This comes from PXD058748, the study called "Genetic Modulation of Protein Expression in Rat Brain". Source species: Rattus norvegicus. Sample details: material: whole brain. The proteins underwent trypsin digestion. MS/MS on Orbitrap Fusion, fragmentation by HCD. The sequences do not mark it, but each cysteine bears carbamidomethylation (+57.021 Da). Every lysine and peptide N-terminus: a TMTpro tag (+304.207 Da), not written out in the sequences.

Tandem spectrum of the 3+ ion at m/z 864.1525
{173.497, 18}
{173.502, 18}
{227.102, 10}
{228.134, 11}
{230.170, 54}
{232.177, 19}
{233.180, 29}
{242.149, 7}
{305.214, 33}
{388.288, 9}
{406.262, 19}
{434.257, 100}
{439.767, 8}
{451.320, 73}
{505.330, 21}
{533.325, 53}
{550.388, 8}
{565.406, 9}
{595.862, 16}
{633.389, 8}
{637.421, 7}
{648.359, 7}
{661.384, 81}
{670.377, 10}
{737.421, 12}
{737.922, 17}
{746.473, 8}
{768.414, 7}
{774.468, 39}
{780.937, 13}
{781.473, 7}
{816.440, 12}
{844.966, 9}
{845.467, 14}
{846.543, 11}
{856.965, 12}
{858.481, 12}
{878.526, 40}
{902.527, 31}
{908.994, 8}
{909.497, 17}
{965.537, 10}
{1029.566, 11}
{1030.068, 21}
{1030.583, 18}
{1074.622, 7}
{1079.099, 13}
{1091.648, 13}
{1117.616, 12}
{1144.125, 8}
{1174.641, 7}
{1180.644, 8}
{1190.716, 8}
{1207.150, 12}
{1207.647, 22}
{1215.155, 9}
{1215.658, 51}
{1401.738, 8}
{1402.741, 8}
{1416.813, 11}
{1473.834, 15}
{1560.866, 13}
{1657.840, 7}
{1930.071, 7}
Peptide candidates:
* EVQLQQSGPEVGRPGSSVK (high, 99%)
Modifications: only the fixed ones
Elemental formula: C99[13C]14H190N28[15N]4O36
Calculated monoisotopic mass: 2589.4372 Da
Share of listed intensity explained: 72%
Bonds covered: 15 of 18
Neutral mass: 2589.436 Da
Residues the ladder does not order: P9-E10, G12-R13, G15-S16
Matched peaks: b1 at 434.257, b3 at 661.384, y1 at 451.320, b2 at 533.325, y6 at 878.526, b4 at 774.468, intact tag at 305.214, b5 at 902.527, a2 at 505.330, y17++ M+1 at 1030.068, a1 at 406.262, b6 at 1030.583, y15++ M+1 at 909.497, y12++ M+1 at 737.922, y9++ at 595.862, y12 at 1473.834, y14++ M+1 at 845.467, y13++ at 780.937, y13 at 1560.866, y8 at 1091.648, y18++ at 1079.099, b7 at 1117.616, b13++ at 856.965, y12++ at 737.421, prec-NH3+++ at 858.481, y11 at 1416.813, int. VQ at 228.134, y17++ at 1029.566, y16++ at 965.537, int. PE at 227.102, y14++ at 844.966, a3 at 633.389, y2 at 550.388, y6++ at 439.767, y15++ at 908.994, a4 at 746.473, y9 at 1190.716, y3 at 637.421, int. QL at 242.149, b8 at 1174.641, y16 at 1930.071, y5 at 781.473, y8-NH3 at 1074.622